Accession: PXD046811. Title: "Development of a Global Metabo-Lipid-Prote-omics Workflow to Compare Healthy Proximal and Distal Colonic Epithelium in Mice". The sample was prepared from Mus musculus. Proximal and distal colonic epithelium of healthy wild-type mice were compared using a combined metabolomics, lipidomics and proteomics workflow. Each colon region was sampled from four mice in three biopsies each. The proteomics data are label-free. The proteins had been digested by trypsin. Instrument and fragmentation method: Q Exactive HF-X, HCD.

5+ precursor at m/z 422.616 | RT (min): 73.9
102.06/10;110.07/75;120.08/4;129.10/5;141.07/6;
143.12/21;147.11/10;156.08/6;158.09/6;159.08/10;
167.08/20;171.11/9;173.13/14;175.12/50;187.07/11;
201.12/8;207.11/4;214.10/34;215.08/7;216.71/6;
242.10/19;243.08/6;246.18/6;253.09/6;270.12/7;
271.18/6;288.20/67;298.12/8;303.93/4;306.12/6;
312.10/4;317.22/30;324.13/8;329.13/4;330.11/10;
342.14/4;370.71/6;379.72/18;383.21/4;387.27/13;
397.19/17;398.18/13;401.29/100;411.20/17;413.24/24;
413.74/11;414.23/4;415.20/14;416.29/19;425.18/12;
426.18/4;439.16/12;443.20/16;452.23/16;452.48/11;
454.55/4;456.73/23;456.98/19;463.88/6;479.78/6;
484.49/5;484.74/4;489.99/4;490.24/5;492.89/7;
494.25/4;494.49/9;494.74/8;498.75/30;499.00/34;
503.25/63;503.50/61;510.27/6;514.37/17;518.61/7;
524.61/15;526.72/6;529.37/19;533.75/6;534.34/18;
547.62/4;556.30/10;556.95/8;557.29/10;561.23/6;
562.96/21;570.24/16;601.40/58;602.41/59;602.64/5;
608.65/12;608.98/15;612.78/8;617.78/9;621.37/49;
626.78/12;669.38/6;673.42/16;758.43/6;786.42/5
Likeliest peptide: VGEHN(+0.98)GGRDLDSLHSFVLR
ID confidence: 90%
Other possibilities: none
Monoisotopic mass: 2108.0399 Da
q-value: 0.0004
Protein: Thioredoxin domain-containing protein 5 (Txndc5, Q91W90)
Protein positions: 393-411
Observed mass: 2108.044 Da
Peak identities: 175.12: y1+ +R; 288.20: y2+ +L; 387.27: y3+ +V; 534.34: y4+ +F; 621.37: y5+ +S; 758.43: y6+ +H; 379.72: y6++; 479.78: y8++ +SL; 786.42: y14++; 524.61: y14+++; 562.96: y15+++ +N(+0.98); 608.65: y16+++ +H; 158.09: y1-NH3+; 271.18: y2-NH3+; 370.71: y6-H2O++; 129.10: a2+; 306.12: int. GEH-H2O; 324.13: int. GEH; 439.16: int. GEHN(+0.98); 102.06: Imm-E; 110.07: Imm-H; 120.08: Imm-F; 608.98: y16+++ M+1